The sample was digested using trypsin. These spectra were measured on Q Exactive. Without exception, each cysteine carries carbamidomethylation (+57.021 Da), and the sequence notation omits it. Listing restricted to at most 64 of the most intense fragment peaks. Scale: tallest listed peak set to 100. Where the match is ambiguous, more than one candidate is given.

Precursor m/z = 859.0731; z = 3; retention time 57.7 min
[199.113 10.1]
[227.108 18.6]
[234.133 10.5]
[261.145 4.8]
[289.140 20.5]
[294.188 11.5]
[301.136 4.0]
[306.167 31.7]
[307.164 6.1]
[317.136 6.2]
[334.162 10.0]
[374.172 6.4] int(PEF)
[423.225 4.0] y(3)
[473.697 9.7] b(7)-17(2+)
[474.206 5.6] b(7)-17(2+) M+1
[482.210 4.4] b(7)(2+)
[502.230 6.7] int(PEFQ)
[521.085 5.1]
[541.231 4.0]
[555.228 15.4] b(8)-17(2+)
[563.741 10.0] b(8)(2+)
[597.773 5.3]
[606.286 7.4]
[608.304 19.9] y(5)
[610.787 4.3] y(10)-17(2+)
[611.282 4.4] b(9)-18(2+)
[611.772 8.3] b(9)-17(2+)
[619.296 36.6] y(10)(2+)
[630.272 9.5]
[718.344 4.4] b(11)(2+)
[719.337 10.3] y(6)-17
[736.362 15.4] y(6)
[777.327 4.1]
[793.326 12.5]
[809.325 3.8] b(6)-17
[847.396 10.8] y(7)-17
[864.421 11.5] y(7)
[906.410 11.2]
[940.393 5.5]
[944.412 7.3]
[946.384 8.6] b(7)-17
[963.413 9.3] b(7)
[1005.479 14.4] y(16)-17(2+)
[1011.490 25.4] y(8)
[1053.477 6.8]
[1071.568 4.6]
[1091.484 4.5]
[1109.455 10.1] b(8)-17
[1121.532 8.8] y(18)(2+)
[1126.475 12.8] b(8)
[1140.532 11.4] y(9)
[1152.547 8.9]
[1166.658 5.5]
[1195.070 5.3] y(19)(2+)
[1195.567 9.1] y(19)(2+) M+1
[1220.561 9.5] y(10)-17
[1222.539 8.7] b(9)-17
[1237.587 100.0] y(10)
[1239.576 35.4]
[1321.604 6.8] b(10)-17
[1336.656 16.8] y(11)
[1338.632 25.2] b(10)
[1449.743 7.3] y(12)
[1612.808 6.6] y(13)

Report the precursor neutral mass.
2574.197 Da, where the mass equals 3 times (m/z − 1.00728).

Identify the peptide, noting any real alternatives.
{"WFNTNYHYIVPEFQQGQEFK": "99%"}

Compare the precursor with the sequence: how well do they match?
The calculated m/z comes out at 859.0729, for an error of +0.3 ppm.